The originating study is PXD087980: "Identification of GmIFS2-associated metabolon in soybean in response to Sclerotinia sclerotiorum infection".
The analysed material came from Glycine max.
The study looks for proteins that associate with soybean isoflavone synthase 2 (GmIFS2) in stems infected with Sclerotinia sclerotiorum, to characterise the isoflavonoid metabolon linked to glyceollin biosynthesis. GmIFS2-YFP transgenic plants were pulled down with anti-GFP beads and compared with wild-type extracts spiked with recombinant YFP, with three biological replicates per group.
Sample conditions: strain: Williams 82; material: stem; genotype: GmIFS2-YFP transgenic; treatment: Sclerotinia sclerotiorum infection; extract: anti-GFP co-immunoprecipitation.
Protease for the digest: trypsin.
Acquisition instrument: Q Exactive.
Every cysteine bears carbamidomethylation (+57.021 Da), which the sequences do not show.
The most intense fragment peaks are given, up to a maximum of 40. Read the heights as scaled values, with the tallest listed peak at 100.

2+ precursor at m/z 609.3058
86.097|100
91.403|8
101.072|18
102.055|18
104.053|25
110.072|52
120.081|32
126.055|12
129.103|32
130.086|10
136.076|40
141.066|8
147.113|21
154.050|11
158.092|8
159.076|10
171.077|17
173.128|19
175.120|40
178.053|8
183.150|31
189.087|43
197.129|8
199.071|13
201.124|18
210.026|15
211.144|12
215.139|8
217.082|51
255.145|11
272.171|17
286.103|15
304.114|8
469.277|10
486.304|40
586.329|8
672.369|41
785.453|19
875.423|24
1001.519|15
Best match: SESELGEPLTR, probability 0.99
Modifications: none | Chemical formula: C50H84N14O21 | Mass error: +2.9 ppm | Matched intensity: 53% | Backbone bonds with an ion: 6 of 10 | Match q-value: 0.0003 | Observed mass: 1216.597 Da | Residues the ladder does not order: S1-E2, G6-E7, P8-T10
Assignments:
86.097|100 L/I immonium
91.403|8 unassigned
101.072|18 unassigned
102.055|18 E immonium
104.053|25 unassigned
110.072|52 unassigned
120.081|32 unassigned
126.055|12 unassigned
129.103|32 unassigned
130.086|10 unassigned
136.076|40 unassigned
141.066|8 unassigned
147.113|21 unassigned
154.050|11 unassigned
158.092|8 y1-NH3
159.076|10 unassigned
171.077|17 unassigned
173.128|19 unassigned
175.120|40 y1
178.053|8 unassigned
183.150|31 int(PL-CO)
189.087|43 a2
197.129|8 int(LT-H2O)
199.071|13 b2-H2O
201.124|18 unassigned
210.026|15 unassigned
211.144|12 int(PL)
215.139|8 int(LT)
217.082|51 b2
255.145|11 unassigned
272.171|17 unassigned
286.103|15 b3-H2O
304.114|8 b3
469.277|10 y4-NH3
486.304|40 y4
586.329|8 unassigned
672.369|41 y6
785.453|19 y7
875.423|24 unassigned
1001.519|15 y9